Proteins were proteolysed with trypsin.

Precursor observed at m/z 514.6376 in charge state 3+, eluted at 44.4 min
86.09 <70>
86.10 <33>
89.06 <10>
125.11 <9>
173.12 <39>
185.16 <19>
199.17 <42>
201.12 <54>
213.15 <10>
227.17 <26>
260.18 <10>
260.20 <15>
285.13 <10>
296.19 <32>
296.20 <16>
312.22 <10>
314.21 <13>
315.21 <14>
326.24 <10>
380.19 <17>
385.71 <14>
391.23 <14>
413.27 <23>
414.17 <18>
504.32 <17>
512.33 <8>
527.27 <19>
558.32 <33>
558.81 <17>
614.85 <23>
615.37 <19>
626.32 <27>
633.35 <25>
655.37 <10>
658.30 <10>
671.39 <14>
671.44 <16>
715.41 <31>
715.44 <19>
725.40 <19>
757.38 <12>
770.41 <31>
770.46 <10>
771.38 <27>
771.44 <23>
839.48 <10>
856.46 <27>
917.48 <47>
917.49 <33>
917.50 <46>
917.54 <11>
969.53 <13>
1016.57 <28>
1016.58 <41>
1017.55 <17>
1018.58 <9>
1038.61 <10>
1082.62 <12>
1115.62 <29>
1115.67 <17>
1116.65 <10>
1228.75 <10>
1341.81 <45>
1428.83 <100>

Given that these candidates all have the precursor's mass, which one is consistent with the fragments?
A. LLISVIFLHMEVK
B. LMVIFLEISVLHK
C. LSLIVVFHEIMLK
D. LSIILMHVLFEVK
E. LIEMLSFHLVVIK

Choice C (LSLIVVFHEIMLK). Looking at matched b and y ions, we get 4 for A, 1 for B, 16 for C, 7 for D and 2 for E.

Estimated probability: 0.99
Fragment annotation:
ion	m/z
y2	260.20
y3	391.23
y4	504.32
y5	633.35
y6	770.41
y6^2+	385.71
y7	917.49
y8	1016.57
y9	1115.62
y9^2+	558.32
y10^2+	614.85
y11	1341.81
y11^2+	671.39
y12	1428.83
b3	314.21
b9	1038.61
b3-H2O	296.20
int. HEI	380.19
int. FHE	414.17